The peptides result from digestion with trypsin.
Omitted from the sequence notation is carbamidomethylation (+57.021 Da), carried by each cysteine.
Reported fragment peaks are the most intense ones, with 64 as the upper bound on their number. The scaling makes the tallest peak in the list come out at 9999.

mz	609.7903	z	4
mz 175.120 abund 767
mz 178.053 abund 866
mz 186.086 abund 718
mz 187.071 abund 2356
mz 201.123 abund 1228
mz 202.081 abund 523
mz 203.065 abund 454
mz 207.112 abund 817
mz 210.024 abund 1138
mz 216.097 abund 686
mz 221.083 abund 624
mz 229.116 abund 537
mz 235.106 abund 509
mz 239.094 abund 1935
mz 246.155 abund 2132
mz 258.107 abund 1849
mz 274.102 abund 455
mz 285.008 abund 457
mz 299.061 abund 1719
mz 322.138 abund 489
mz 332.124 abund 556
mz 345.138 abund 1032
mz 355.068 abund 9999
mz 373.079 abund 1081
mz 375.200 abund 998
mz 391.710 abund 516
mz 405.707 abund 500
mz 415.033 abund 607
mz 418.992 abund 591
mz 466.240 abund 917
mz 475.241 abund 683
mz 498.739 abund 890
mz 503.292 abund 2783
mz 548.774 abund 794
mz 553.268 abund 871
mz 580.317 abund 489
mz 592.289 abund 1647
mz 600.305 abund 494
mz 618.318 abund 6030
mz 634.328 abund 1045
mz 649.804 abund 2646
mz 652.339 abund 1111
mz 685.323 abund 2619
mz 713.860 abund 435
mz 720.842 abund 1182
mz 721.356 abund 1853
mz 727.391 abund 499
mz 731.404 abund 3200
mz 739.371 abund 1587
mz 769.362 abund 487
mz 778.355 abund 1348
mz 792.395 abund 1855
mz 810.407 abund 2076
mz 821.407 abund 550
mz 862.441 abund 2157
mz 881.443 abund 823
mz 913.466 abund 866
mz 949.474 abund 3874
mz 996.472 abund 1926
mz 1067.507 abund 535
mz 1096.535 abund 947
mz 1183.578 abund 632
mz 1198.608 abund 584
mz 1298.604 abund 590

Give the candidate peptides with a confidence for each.
GASLHSVSAADAADSFSMLN[Deamidated]KEAR
Confidence: secure

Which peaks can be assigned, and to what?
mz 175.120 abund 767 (y1)
mz 178.053 abund 866 (none)
mz 186.086 abund 718 (none)
mz 187.071 abund 2356 (int. AD)
mz 201.123 abund 1228 (int. SL)
mz 202.081 abund 523 (none)
mz 203.065 abund 454 (int. DS)
mz 207.112 abund 817 (int. SF-CO)
mz 210.024 abund 1138 (none)
mz 216.097 abund 686 (b3)
mz 221.083 abund 624 (none)
mz 229.116 abund 537 (int. LN[Deamidated])
mz 235.106 abund 509 (int. SF)
mz 239.094 abund 1935 (none)
mz 246.155 abund 2132 (y2)
mz 258.107 abund 1849 (int. AAD)
mz 274.102 abund 455 (int. ADS)
mz 285.008 abund 457 (none)
mz 299.061 abund 1719 (none)
mz 322.138 abund 489 (int. SFS)
mz 332.124 abund 556 (none)
mz 345.138 abund 1032 (int. SAAD)
mz 355.068 abund 9999 (none)
mz 373.079 abund 1081 (none)
mz 375.200 abund 998 (y3)
mz 391.710 abund 516 (none)
mz 405.707 abund 500 (b9++)
mz 415.033 abund 607 (none)
mz 418.992 abund 591 (none)
mz 466.240 abund 917 (b5)
mz 475.241 abund 683 (y8++)
mz 498.739 abund 890 (b11++)
mz 503.292 abund 2783 (y4)
mz 548.774 abund 794 (y9++)
mz 553.268 abund 871 (b6)
mz 580.317 abund 489 (none)
mz 592.289 abund 1647 (y10++)
mz 600.305 abund 494 (y5-H2O)
mz 618.318 abund 6030 (y5)
mz 634.328 abund 1045 (b7-H2O)
mz 649.804 abund 2646 (y11++)
mz 652.339 abund 1111 (b7)
mz 685.323 abund 2619 (y12++)
mz 713.860 abund 435 (none)
mz 720.842 abund 1182 (y13++)
mz 721.356 abund 1853 (b8-H2O)
mz 727.391 abund 499 (none)
mz 731.404 abund 3200 (y6)
mz 739.371 abund 1587 (b8)
mz 769.362 abund 487 (none)
mz 778.355 abund 1348 (y14++)
mz 792.395 abund 1855 (b9-H2O)
mz 810.407 abund 2076 (b9)
mz 821.407 abund 550 (none)
mz 862.441 abund 2157 (y7)
mz 881.443 abund 823 (b10)
mz 913.466 abund 866 (none)
mz 949.474 abund 3874 (y8)
mz 996.472 abund 1926 (b11)
mz 1067.507 abund 535 (b12)
mz 1096.535 abund 947 (y9)
mz 1183.578 abund 632 (y10)
mz 1198.608 abund 584 (none)
mz 1298.604 abund 590 (y11)

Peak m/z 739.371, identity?
m/z 739.371 is assigned as b8, that is, the first 8 residues (GASLHSVS), charge 1+.

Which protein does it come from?
UTP:RNA uridylyltransferase 1 (URT1, O64642), residues 318 to 341; number of other genes with the same peptide: 3.